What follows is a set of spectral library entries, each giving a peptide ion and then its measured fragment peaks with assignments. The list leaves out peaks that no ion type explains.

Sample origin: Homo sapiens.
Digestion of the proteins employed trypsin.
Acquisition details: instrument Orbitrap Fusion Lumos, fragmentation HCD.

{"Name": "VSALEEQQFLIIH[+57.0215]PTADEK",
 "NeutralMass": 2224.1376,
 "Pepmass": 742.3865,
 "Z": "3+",
 "peaks": [[159.112, 22, "a2"], [169.096, 21, "b2-H2O"], [187.107, 32, "b2"], [240.133, 100, "b3-H2O"], [258.144, 58, "b3"], [276.154, 42, "y2"], [660.317, 69, "y6"], [670.862, 28, "y11++"], [671.366, 35, "y11++ 13C"], [790.406, 33, "y13-NH3++"], [798.919, 22, "y13++"], [854.400, 58, "y7"], [863.440, 73, "y14++"], [863.940, 89, "y14++ 13C"], [918.956, 29, "y15-H2O++"], [927.960, 100, "y15++"], [967.479, 49, "y8"], [984.505, 54, "y16++"], [1020.022, 36, "y17++"], [1063.538, 42, "y18++"], [1080.562, 45, "y9"], [1193.637, 38, "y10"], [1340.715, 21, "y11"]]}
Confidence in the match: 90%